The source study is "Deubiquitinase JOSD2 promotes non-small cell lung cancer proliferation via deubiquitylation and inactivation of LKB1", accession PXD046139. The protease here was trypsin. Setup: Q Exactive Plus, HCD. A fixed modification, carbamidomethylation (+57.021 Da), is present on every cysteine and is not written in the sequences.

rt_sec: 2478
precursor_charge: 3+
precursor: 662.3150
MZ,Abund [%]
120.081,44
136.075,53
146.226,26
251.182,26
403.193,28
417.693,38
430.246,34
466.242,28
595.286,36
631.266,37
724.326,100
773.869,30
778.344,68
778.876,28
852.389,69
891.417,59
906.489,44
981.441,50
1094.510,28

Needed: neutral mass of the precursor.
1983.923 Da, the result of (m/z minus 1.00728) times 3.

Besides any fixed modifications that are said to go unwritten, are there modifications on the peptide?
Modifications to report: none.

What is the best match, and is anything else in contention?
FNHTMFILEQEEYQR (99%)

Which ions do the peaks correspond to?
120.081 -> F immonium | 136.075 -> Y immonium | 417.693 -> y6-H2O++ | 466.242 -> y3 | 595.286 -> y4 | 631.266 -> b5 | 724.326 -> y5 | 778.344 -> b6 | 852.389 -> y6 | 891.417 -> b7 | 981.441 -> y7 | 1094.510 -> y8